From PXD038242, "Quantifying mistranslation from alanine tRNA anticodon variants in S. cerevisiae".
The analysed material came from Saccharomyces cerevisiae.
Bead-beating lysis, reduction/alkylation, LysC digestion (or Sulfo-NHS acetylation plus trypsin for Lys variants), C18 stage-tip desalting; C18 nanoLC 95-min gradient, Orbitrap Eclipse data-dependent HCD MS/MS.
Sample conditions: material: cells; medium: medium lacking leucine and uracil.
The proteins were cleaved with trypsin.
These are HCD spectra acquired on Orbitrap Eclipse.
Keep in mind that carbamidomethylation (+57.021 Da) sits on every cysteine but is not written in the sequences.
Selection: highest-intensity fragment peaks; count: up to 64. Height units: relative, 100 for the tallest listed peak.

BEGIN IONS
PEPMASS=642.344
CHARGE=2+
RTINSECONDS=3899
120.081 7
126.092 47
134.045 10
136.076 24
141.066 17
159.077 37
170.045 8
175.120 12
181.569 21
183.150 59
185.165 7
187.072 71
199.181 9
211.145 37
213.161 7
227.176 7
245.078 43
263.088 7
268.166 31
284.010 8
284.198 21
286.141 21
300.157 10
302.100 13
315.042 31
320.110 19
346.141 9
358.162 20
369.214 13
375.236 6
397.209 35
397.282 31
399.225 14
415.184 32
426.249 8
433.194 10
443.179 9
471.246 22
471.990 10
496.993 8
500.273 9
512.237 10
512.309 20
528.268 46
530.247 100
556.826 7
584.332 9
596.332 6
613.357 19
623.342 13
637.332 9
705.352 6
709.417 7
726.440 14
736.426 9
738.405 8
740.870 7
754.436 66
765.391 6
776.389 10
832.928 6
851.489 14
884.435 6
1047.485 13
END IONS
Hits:
- ILK(+42.01)DEIPIGED (confidence 99%)
Modified residues: acetylation on K3 | Formula: C57H94N12O21 | Calculated monoisotopic mass: 1282.6656 Da | Explained intensity: 52% | Bonds covered: 8 of 10 | Organism: Saccharomyces cerevisiae | Residues the ladder does not order: E5-I6
Fragment matches: 134.045 (y1) | 263.088 (y2) | 320.110 (y3) | 433.194 (y4) | 530.247 (y5) | 227.176 (b2) | 397.282 (b3) | 512.309 (b4) | 754.436 (b6) | 851.489 (b7) | 426.249 (b7^2+) | 245.078 (y2-H2O) | 302.100 (y3-H2O) | 415.184 (y4-H2O) | 512.237 (y5-H2O) | 623.342 (b5-H2O) | 736.426 (b6-H2O) | 199.181 (a2) | 726.440 (a6) | 268.166 (internal-PIG) | 300.157 (internal-IGE) | 358.162 (internal-DEI) | 397.209 (internal-PIGE) | 399.225 (internal-LK(+42.01)D) | 528.268 (internal-LK(+42.01)DE) | 126.092 (imm. K(ac)-NH3)